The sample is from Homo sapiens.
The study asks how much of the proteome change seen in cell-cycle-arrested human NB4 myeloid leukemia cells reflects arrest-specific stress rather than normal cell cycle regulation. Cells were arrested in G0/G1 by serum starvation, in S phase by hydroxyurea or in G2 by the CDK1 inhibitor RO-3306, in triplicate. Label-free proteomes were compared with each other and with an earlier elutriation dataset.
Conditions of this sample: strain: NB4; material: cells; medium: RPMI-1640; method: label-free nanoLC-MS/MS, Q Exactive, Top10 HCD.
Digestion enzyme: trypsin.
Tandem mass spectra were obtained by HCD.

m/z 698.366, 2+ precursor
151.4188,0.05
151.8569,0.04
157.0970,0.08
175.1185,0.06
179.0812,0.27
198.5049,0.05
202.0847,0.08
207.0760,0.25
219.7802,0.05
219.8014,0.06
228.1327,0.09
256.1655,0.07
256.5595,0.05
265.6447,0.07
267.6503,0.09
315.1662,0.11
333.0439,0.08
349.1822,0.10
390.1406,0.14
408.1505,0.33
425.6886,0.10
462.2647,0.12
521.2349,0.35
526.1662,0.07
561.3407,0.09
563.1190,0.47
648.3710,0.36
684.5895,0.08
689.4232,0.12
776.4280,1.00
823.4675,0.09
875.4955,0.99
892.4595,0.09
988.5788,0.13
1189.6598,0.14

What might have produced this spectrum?
[+43.0058]-YSNLVQSVLSSR, probability 99%

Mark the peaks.
y1 (175.1185) | y3 (349.1822) | y4 (462.2647) | y5 (561.3407) | y6 (648.3710) | y7 (776.4280) | y8 (875.4955) | y9 (988.5788) | y11 (1189.6598) | b1 (207.0760) | b3 (408.1505) | b4 (521.2349) | b3-H2O (390.1406) | a1 (179.0812) | int. NL (228.1327) | int. SNL (315.1662)

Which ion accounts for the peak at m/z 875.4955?
The peak at m/z 875.4955 is the ion y8, which here means the last 8 residues (VQSVLSSR), charge 1+.

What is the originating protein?
Mitochondrial genome maintenance exonuclease 1 (MGME1, Q9BQP7), residues 52 to 63.

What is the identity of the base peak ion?
Identity of m/z 776.4280: y7 - the last 7 residues (QSVLSSR), charge 1+.